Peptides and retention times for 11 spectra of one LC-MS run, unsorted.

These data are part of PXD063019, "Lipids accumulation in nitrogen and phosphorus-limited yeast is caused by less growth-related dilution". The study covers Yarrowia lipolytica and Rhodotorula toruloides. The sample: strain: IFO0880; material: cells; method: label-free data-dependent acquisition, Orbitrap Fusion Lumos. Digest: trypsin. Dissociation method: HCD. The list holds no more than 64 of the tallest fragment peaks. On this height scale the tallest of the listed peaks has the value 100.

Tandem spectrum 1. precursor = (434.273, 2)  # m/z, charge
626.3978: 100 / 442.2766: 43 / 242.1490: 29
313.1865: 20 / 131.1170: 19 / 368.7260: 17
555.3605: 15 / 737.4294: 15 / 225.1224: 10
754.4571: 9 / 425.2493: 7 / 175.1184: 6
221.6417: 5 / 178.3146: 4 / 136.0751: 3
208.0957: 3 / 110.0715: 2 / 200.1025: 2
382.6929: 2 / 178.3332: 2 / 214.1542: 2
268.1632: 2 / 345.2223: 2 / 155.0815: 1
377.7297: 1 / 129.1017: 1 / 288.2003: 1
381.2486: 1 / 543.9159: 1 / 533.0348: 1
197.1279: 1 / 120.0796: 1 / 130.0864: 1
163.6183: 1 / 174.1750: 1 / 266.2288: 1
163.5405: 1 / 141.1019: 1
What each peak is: 175.1184 [y1+] | 288.2003 [y2+] | 345.2223 [y3+] | 442.2766 [y4+] | 221.6417 [y4++] | 555.3605 [y5+] | 626.3978 [y6+] | 754.4571 [y7+] | 377.7297 [y7++] | 242.1490 [b2+] | 313.1865 [b3+] | 425.2493 [y4-NH3+] | 737.4294 [y7-NH3+] | 225.1224 [b2-NH3+] | 214.1542 [a2+] | 155.0815 [int. PG] | 200.1025 [int. QA] | 268.1632 [int. LPG] | 381.2486 [int. LPGI]
Assignment: LQALPGIR (near certain, 99%)
Recorded at 49.3 min

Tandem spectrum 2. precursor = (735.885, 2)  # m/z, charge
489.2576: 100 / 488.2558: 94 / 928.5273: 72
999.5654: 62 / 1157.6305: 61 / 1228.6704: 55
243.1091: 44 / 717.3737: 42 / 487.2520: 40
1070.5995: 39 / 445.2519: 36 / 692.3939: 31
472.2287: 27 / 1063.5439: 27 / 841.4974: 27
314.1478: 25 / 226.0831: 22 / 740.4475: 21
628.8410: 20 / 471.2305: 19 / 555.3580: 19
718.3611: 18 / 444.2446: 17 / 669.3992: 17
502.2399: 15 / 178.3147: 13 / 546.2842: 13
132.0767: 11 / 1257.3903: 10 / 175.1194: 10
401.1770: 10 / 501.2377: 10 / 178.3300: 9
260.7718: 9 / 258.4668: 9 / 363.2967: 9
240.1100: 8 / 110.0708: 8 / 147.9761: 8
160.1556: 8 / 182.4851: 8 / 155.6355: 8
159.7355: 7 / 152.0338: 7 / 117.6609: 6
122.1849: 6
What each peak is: 175.1194 [y1+] | 555.3580 [y5+] | 669.3992 [y6+] | 740.4475 [y7+] | 841.4974 [y8+] | 928.5273 [y9+] | 999.5654 [y10+] | 1070.5995 [y11+] | 1157.6305 [y12+] | 1228.6704 [y13+] | 243.1091 [b2+] | 314.1478 [b3+] | 401.1770 [b4+] | 226.0831 [b2-NH3+]
Assignment: NQASAASTANPAVLR (near certain, 99%)
Recorded at 35.3 min

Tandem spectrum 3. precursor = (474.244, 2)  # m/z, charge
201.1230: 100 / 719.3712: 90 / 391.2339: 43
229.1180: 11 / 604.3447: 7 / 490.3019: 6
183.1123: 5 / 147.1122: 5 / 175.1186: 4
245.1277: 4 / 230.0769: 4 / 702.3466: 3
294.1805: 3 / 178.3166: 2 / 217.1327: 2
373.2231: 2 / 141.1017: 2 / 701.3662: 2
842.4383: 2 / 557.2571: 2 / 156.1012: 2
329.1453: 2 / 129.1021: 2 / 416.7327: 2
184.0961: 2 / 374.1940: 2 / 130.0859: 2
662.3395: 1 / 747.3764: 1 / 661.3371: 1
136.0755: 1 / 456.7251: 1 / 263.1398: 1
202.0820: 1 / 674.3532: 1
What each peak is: 147.1122 [y1+] | 294.1805 [y2+] | 391.2339 [y3+] | 490.3019 [y4+] | 604.3447 [y5+] | 719.3712 [y6+] | 416.7327 [y7++] | 229.1180 [b2+] | 557.2571 [b5+] | 129.1021 [y1-H2O+] | 130.0859 [y1-NH3+] | 373.2231 [y3-H2O+] | 702.3466 [y6-NH3+] | 201.1230 [a2+] | 202.0820 [int. N[Deamidated]N-CO] | 217.1327 [int. PF-CO] | 230.0769 [int. N[Deamidated]N] | 245.1277 [int. PF] | 329.1453 [int. N[Deamidated]NV]
Assignment: DLN[Deamidated]NVPFK (near certain, 98%)
Recorded at 49.3 min

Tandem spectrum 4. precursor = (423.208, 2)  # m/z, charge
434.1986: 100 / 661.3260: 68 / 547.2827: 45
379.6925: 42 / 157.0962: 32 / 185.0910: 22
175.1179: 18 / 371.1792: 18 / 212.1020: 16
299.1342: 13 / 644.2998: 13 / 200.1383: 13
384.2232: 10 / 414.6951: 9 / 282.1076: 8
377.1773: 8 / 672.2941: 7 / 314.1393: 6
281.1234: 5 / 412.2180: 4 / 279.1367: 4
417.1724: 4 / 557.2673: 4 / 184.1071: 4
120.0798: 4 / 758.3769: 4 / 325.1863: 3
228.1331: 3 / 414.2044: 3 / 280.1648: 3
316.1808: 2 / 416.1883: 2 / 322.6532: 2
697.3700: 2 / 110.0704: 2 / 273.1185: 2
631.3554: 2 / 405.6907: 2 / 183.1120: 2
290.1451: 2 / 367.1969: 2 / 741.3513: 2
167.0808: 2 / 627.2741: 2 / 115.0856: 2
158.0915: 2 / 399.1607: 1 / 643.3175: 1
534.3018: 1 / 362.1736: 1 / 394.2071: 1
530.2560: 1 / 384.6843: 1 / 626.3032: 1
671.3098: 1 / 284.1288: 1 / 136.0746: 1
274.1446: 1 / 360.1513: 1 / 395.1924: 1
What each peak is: 175.1179 [y1+] | 290.1451 [y2+] | 377.1773 [y3+] | 434.1986 [y4+] | 547.2827 [y5+] | 274.1446 [y5++] | 661.3260 [y6+] | 758.3769 [y7+] | 379.6925 [y7++] | 185.0910 [b2+] | 299.1342 [b3+] | 412.2180 [b4+] | 158.0915 [y1-NH3+] | 273.1185 [y2-NH3+] | 360.1513 [y3-NH3+] | 416.1883 [y4-H2O+] | 417.1724 [y4-NH3+] | 530.2560 [y5-NH3+] | 643.3175 [y6-H2O+] | 644.2998 [y6-NH3+] | 322.6532 [y6-NH3++] | 741.3513 [y7-NH3+] | 371.1792 [y7-NH3++] | 167.0808 [b2-H2O+] | 281.1234 [b3-H2O+] | 282.1076 [b3-NH3+] | 394.2071 [b4-H2O+] | 395.1924 [b4-NH3+] | 157.0962 [a2+] | 384.2232 [a4+] | 414.2044 [p-H2O++] | 414.6951 [p-NH3++] | 184.1071 [int. PN-CO] | 200.1383 [int. NI-CO] | 212.1020 [int. PN] | 228.1331 [int. NI] | 325.1863 [int. PNI]
Assignment: SPNIGSDR (near certain, 99%)
Recorded at 32.7 min

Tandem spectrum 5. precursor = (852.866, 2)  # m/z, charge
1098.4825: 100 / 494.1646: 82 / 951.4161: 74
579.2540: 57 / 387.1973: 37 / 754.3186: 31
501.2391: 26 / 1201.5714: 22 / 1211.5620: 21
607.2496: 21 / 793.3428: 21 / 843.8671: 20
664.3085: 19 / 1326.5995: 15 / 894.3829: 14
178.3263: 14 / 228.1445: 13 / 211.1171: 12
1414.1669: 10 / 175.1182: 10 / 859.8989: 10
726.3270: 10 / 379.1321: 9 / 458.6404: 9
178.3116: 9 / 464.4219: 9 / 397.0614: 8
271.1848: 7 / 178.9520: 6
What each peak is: 175.1182 [y1+] | 387.1973 [y3+] | 501.2391 [y4+] | 664.3085 [y5+] | 793.3428 [y6+] | 894.3829 [y7+] | 951.4161 [y8+] | 1098.4825 [y9+] | 1211.5620 [y10+] | 1326.5995 [y11+] | 228.1445 [b2+] | 379.1321 [b3+] | 494.1646 [b4+] | 607.2496 [b5+] | 754.3186 [b6+] | 211.1171 [b2-NH3+] | 579.2540 [a5+] | 843.8671 [p-H2O++]
Assignment: ARC[Trioxidation]DIFGTEYNPDR (very likely, 90%)
Recorded at 51.4 min

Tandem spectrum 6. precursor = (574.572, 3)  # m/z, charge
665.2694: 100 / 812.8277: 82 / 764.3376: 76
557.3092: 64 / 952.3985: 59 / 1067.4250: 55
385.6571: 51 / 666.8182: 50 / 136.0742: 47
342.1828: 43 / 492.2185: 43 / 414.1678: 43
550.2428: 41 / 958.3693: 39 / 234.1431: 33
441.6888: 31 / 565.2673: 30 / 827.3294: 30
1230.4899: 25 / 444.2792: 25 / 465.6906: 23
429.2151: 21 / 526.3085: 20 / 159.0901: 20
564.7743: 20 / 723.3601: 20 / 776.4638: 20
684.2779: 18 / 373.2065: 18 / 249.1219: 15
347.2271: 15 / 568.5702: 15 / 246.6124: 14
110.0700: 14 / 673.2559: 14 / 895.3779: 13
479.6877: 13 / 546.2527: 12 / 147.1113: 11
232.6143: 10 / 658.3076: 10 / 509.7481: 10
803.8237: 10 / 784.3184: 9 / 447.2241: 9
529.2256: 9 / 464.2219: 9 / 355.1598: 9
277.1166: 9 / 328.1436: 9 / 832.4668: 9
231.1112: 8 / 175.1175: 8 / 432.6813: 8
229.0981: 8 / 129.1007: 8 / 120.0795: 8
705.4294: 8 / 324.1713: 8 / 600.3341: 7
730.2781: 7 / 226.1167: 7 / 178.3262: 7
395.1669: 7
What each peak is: 175.1175 [y1+] | 550.2428 [y3+] | 665.2694 [y4+] | 764.3376 [y5+] | 895.3779 [y6+] | 952.3985 [y7+] | 1067.4250 [y8+] | 1230.4899 [y9+] | 684.2779 [y10++] | 784.3184 [y12++] | 812.8277 [y13++] | 226.1167 [b3+] | 355.1598 [b4+] | 492.2185 [b5+] | 246.6124 [b5++] | 328.1436 [b6++] | 385.6571 [b7++] | 827.3294 [b8+] | 414.1678 [b8++] | 958.3693 [b9+] | 479.6877 [b9++] | 529.2256 [b10++] | 803.8237 [y13-H2O++] | 464.2219 [a5+] | 568.5702 [p-H2O+++] | 395.1669 [int. GAEH] | 110.0700 [immonium H] | 120.0795 [immonium F] | 136.0742 [immonium Y]
Assignment: PGAEHYDGMVDC[Nethylmaleimide]FR (near certain, 99%)
Recorded at 63.3 min

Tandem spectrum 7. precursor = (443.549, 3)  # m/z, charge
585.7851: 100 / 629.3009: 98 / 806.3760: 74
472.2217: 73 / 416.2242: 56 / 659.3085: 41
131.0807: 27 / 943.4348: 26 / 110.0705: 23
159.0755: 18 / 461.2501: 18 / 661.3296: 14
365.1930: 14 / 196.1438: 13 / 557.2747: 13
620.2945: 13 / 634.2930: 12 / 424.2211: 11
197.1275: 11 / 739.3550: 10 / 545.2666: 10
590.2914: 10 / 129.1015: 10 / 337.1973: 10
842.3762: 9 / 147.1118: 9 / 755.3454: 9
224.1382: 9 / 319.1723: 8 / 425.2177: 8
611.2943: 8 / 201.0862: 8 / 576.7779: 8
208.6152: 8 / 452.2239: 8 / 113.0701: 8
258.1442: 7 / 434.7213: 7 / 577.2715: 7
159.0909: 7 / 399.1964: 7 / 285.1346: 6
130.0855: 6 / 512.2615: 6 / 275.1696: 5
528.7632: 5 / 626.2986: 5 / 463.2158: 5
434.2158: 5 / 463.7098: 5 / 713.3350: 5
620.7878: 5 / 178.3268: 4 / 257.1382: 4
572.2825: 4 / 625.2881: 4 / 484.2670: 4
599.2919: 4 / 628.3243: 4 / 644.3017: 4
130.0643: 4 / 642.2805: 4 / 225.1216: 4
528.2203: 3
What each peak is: 319.1723 [y3+] | 416.2242 [y4+] | 208.6152 [y4++] | 545.2666 [y5+] | 659.3085 [y6+] | 806.3760 [y7+] | 943.4348 [y8+] | 472.2217 [y8++] | 528.7632 [y9++] | 557.2747 [y10++] | 585.7851 [y11++] | 629.3009 [y12++] | 159.0755 [b2+] | 399.1964 [y4-NH3+] | 642.2805 [y6-NH3+] | 463.2158 [y8-H2O++] | 463.7098 [y8-NH3++] | 576.7779 [y11-H2O++] | 577.2715 [y11-NH3++] | 620.2945 [y12-H2O++] | 620.7878 [y12-NH3++] | 131.0807 [a2+] | 257.1382 [int. HF-CO] | 285.1346 [int. HF] | 365.1930 [int. GGIH] | 512.2615 [int. IHFN] | 528.2203 [int. HFNE] | 110.0705 [immonium H]
Assignment: ASGGIHFNEPSGR (near certain, 99%)
Recorded at 30.8 min

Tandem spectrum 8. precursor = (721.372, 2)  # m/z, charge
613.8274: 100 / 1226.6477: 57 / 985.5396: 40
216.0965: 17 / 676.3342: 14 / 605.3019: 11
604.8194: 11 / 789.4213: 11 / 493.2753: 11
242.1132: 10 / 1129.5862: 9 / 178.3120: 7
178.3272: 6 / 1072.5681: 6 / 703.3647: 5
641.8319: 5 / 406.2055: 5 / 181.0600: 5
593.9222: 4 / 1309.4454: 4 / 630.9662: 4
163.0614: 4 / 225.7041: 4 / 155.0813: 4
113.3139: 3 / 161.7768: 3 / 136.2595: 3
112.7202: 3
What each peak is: 406.2055 [y4+] | 605.3019 [y6+] | 676.3342 [y7+] | 789.4213 [y8+] | 985.5396 [y10+] | 493.2753 [y10++] | 1072.5681 [y11+] | 1129.5862 [y12+] | 1226.6477 [y13+] | 613.8274 [y13++] | 216.0965 [b2+] | 604.8194 [y13-H2O++] | 155.0813 [int. PG] | 242.1132 [int. PGS]
Assignment: SQPGSPVLAAQGSSR (near certain, 99%)
Recorded at 32.1 min

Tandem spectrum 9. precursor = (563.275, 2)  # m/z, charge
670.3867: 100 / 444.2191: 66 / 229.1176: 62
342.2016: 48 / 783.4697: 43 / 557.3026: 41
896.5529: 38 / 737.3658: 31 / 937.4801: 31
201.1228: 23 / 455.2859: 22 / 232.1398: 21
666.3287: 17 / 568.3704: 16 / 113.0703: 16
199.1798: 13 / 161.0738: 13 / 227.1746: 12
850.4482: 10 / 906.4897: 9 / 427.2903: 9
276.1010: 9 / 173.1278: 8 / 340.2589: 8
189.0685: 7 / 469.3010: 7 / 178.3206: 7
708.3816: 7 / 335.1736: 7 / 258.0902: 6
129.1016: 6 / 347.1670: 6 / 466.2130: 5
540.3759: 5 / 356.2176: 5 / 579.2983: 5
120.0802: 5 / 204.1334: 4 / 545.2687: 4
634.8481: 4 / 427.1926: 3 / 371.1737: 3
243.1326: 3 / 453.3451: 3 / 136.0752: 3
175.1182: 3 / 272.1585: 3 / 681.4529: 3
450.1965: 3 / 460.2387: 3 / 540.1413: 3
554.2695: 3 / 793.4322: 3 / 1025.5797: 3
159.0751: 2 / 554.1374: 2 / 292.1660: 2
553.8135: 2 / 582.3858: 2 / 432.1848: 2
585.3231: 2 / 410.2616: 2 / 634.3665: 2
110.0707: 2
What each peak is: 204.1334 [y2+] | 335.1736 [y3+] | 466.2130 [y4+] | 579.2983 [y5+] | 666.3287 [y6+] | 737.3658 [y7+] | 850.4482 [y8+] | 937.4801 [y9+] | 189.0685 [b2+] | 276.1010 [b3+] | 129.1016 [y1-H2O+] | 460.2387 [y9-H2O++] | 258.0902 [b3-H2O+] | 371.1737 [b4-H2O+] | 161.0738 [a2+] | 554.2695 [p-H2O++]
Assignment: GMSLASLMMGK (near certain, 99%)
Recorded at 76.1 min

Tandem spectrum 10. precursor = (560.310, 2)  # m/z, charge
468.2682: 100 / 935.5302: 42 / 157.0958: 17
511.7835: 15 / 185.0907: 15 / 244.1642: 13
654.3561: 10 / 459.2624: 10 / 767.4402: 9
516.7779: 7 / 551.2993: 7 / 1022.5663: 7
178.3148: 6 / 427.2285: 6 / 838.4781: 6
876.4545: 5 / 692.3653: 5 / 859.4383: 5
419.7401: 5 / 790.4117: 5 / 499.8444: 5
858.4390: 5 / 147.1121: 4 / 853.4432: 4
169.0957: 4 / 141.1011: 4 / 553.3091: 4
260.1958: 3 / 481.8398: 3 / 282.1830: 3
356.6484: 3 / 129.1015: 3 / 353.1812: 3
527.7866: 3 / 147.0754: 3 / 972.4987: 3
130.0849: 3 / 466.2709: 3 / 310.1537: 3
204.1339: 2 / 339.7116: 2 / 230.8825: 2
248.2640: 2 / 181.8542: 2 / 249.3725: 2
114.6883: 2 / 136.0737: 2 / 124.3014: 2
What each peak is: 147.1121 [y1+] | 244.1642 [y2+] | 553.3091 [y5+] | 654.3561 [y6+] | 767.4402 [y7+] | 838.4781 [y8+] | 419.7401 [y8++] | 935.5302 [y9+] | 468.2682 [y9++] | 1022.5663 [y10+] | 511.7835 [y10++] | 185.0907 [b2+] | 353.1812 [b4+] | 466.2709 [b5+] | 876.4545 [b9+] | 129.1015 [y1-H2O+] | 130.0849 [y1-NH3+] | 459.2624 [y9-H2O++] | 858.4390 [b9-H2O+] | 157.0958 [a2+] | 551.2993 [p-H2O++] | 141.1011 [int. PA-CO] | 169.0957 [int. PA] | 282.1830 [int. PAL] | 859.4383 [b9-H2O+ isotope]
Assignment: PSPALTHATPK (near certain, 99%)
Recorded at 22.7 min

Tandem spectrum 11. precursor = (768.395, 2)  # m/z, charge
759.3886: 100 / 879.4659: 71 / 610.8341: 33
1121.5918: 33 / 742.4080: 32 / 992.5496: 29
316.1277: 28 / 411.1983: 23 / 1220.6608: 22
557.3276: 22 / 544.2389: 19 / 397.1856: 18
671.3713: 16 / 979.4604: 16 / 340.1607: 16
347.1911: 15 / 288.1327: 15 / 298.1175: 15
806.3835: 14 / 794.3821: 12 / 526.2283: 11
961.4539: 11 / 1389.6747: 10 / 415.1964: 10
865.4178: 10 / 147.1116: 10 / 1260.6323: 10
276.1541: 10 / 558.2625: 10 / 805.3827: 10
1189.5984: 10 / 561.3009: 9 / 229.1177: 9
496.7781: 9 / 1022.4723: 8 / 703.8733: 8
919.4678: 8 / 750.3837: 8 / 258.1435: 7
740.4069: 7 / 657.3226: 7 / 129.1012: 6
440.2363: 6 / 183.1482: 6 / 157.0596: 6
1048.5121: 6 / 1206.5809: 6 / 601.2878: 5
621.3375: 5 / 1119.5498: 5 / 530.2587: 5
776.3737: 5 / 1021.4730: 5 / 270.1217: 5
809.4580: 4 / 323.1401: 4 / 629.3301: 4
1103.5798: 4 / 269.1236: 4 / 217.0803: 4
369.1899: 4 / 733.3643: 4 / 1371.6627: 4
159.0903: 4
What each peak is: 147.1116 [y1+] | 276.1541 [y2+] | 347.1911 [y3+] | 557.3276 [y5+] | 671.3713 [y6+] | 742.4080 [y7+] | 879.4659 [y8+] | 440.2363 [y8++] | 992.5496 [y9+] | 496.7781 [y9++] | 1121.5918 [y10+] | 561.3009 [y10++] | 1220.6608 [y11+] | 610.8341 [y11++] | 703.8733 [y12++] | 316.1277 [b2+] | 415.1964 [b3+] | 544.2389 [b4+] | 657.3226 [b5+] | 794.3821 [b6+] | 865.4178 [b7+] | 979.4604 [b8+] | 1189.5984 [b10+] | 1260.6323 [b11+] | 1389.6747 [b12+] | 129.1012 [y1-H2O+] | 258.1435 [y2-H2O+] | 1103.5798 [y10-H2O+] | 298.1175 [b2-H2O+] | 397.1856 [b3-H2O+] | 526.2283 [b4-H2O+] | 776.3737 [b6-H2O+] | 961.4539 [b8-H2O+] | 1371.6627 [b12-H2O+] | 288.1327 [a2+] | 629.3301 [a5+] | 759.3886 [p-H2O++] | 229.1177 [int. VE] | 159.0903 [immonium W]
Assignment: EWVEIHANPLAEK (near certain, 99%)
Recorded at 65.8 min